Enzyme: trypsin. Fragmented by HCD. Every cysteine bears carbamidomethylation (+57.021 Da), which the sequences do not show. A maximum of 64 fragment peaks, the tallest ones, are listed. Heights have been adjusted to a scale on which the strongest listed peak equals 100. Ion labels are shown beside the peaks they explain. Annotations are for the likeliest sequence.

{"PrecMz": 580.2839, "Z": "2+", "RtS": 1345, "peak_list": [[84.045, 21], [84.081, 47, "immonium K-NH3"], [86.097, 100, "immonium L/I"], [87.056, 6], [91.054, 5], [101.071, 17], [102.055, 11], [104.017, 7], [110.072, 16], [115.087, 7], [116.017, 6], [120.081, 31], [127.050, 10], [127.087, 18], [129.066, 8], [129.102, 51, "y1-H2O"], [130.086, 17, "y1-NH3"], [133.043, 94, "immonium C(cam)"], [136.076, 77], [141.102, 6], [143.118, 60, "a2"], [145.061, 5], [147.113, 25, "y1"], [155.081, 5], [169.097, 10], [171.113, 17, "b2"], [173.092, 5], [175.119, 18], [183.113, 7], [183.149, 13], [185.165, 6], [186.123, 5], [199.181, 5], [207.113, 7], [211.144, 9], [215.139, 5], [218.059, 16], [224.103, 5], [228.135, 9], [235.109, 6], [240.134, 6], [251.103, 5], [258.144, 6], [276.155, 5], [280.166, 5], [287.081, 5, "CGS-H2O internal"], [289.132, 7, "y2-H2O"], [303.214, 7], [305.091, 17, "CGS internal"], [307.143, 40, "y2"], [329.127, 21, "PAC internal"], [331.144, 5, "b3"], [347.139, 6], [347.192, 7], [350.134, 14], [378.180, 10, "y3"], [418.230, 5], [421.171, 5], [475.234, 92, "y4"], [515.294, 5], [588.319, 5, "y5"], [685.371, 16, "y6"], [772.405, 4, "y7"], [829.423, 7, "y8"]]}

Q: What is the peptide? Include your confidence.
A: GLCGSPLPACK (99%)

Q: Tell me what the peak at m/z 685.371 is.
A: m/z: 685.371 | Ion: y6 | Description: the last 6 residues (PLPACK), charge 1+

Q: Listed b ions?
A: b2 and b3.